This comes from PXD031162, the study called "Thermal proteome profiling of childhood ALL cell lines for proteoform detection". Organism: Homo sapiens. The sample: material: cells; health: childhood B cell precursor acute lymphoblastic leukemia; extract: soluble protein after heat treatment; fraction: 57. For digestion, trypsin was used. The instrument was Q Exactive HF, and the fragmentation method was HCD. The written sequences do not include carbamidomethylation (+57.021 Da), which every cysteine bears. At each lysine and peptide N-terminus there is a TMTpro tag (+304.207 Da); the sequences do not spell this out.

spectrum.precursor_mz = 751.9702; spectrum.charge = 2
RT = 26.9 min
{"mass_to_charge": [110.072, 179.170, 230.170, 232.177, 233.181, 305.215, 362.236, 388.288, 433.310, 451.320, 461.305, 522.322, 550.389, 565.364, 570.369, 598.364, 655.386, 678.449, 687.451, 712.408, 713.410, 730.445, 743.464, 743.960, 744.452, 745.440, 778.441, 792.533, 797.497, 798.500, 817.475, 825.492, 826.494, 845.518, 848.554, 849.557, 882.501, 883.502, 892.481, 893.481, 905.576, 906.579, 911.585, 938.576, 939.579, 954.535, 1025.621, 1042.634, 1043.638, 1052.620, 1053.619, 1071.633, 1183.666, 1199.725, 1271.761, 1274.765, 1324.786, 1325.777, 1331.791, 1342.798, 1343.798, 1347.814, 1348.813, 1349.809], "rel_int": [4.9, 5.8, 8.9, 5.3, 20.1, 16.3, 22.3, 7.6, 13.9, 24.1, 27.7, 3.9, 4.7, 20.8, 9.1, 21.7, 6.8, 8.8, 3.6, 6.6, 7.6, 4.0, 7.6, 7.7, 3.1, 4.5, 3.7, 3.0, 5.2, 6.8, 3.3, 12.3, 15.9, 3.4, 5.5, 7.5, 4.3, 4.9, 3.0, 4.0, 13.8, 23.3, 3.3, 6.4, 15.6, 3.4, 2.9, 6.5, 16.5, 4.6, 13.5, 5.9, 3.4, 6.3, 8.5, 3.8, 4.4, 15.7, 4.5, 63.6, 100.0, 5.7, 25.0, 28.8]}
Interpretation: GVHGGLINK
Estimated confidence: probable
Calculated mass: 1501.9226 Da; Mass error: +2.2 ppm; Bonds covered: 8 of 8; Precursor neutral mass: 1501.926 Da
Identified fragments:
- Imm-H, 110.072
- whole tag, 305.215
- b1, 362.236
- a2, 433.310
- y1, 451.320
- b2, 461.305
- y2, 565.364
- a3, 570.369
- b3, 598.364
- b4, 655.386
- y3, 678.449
- b5, 712.408
- prec-NH3^2, 743.464
- prec-NH3^2 13C, 743.960
- a6, 797.497
- b6, 825.492
- y5, 848.554
- y6, 905.576
- b7, 938.576
- y7, 1042.634
- b8, 1052.620